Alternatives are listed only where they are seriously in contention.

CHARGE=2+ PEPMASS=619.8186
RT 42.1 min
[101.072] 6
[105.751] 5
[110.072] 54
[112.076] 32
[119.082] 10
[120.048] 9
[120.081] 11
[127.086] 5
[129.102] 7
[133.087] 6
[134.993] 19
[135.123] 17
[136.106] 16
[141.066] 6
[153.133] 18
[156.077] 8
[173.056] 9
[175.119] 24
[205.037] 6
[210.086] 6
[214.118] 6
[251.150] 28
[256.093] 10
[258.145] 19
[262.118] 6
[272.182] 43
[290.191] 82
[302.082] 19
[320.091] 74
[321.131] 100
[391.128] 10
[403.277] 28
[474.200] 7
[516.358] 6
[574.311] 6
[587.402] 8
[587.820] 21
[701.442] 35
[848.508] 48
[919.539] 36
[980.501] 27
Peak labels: 153.133 y1; 290.191 y2; 403.277 y3; 516.358 y4; 587.402 y5; 701.442 y6; 848.508 y7; 919.539 y8; 173.056 b2; 320.091 b3; 391.128 b4; 135.123 y1-H2O; 136.106 y1-NH3; 272.182 y2-H2O; 256.093 b3-CH4SO; 302.082 b3-H2O; 474.200 b5-CH4SO; 587.820 parent-CH4SO 2+; 251.150 internal-IH; 262.118 internal-FN; 110.072 imm(H); 120.081 imm(F)
Call: DGM(+15.99)AFNALIHK(+6.02) (prob. 99%)
Mass error: +0.5 ppm
Cleavages seen: 9 of 10
Source protein: Spectrin beta chain, non-erythrocytic 1 (Sptbn1, Q62261)
Position in protein: 204-214
Organism: Mus musculus
Observed mass: 1237.623 Da

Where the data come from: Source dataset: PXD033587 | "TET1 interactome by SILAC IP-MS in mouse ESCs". Sample species: Mus musculus. Sample details: material: embryonic stem cells; silac mix: Tet1 FLAG IP (light) vs empty vector IP (heavy). The protein sample was treated with trypsin for digestion. Run on LTQ Orbitrap Velos, fragmented with HCD.